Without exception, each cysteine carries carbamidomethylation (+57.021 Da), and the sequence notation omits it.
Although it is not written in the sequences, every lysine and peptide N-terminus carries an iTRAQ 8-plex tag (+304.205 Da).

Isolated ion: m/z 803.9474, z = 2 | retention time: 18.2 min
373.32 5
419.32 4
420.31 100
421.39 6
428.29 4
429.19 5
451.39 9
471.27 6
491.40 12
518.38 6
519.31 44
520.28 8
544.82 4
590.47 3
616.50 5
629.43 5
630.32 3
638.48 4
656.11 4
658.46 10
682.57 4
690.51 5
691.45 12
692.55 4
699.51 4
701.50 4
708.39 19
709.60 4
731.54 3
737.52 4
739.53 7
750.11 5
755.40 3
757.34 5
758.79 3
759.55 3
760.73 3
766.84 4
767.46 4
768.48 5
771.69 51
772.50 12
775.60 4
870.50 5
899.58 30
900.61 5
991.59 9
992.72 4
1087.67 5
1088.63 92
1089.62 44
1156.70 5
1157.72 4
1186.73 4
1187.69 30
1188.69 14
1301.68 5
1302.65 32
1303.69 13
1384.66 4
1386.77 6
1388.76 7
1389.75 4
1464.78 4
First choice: DVPPADQEK
Certainty: near certain
Next best: none close
Precursor mass error: -1.3 ppm
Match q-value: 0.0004
From protein: Serine/threonine-protein phosphatase 2A 56 kDa regulatory subunit (Ppp2r5c, A0A8I6A0C3)
Protein positions: 32-40
Neutral mass: 1605.880 Da
Order not shown by the fragments: P4-D6, Q7-E8
Ions assigned: 451.39 is y1; 708.39 is y3; 991.59 is y6; 1088.63 is y7; 544.82 is y7^2; 1187.69 is y8; 420.31 is b1; 519.31 is b2; 616.50 is b3; 899.58 is b6; 1156.70 is b8; 690.51 is y3-H2O; 691.45 is y3-NH3; 491.40 is a2; 421.39 is b1 iso1; 520.28 is b2 iso1; 692.55 is y3-NH3 iso1; 900.61 is b6 iso1; 992.72 is y6 iso1; 1089.62 is y7 iso1; 1157.72 is b8 iso1; 1188.69 is y8 iso1

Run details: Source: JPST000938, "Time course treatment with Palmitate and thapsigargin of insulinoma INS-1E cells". Biological source: Rattus rattus. Sample details: material: INS-1E insulinoma cells; strain: INS-1E. The digestion used trypsin. Spectra from LTQ Orbitrap Velos, fragmentation method CID. Fragments were measured at unit resolution, so match them within 0.5 m/z.